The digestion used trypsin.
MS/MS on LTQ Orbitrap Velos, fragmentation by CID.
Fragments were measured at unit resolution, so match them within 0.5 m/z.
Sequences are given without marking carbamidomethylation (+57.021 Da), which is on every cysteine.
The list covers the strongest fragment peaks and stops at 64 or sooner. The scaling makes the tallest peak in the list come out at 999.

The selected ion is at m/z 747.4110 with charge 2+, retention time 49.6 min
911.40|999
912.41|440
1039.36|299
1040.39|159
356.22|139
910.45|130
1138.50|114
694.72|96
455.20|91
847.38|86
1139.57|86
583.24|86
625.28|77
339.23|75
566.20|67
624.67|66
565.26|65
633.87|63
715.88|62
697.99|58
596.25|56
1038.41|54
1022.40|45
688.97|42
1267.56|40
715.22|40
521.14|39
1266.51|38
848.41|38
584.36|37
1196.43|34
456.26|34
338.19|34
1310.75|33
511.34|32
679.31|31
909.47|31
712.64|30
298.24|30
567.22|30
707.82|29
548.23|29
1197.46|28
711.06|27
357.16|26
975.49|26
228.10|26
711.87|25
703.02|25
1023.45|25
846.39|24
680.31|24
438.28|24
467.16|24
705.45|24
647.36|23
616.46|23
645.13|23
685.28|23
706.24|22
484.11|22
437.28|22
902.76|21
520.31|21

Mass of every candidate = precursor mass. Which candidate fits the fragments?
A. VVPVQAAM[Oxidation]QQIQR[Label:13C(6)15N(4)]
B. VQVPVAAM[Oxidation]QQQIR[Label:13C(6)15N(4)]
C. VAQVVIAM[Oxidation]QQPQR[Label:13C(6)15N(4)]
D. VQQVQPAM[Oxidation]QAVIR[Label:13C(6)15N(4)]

Pick D, VQQVQPAM[Oxidation]QAVIR[Label:13C(6)15N(4)].

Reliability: 99%
Identified fragments: 228.10 is b2+ | 298.24 is y2+ | 338.19 is b3-H2O+ | 356.22 is b3+ | 357.16 is b3+ 13C | 437.28 is b4-H2O+ | 438.28 is b4-NH3+ | 455.20 is b4+ | 520.31 is y9++ | 565.26 is b5-H2O+ | 566.20 is b5-NH3+ | 567.22 is b5-NH3+ 13C | 583.24 is b5+ | 584.36 is b5+ 13C | 596.25 is y5+ | 633.87 is y11++ | 680.31 is b6+ | 911.40 is y8+ | 912.41 is y8+ 13C | 1022.40 is y9-NH3+ | 1023.45 is y9-NH3+ 13C | 1039.36 is y9+ | 1040.39 is y9+ 13C | 1138.50 is y10+ | 1139.57 is y10+ 13C | 1196.43 is b11+ | 1197.46 is b11+ 13C | 1266.51 is y11+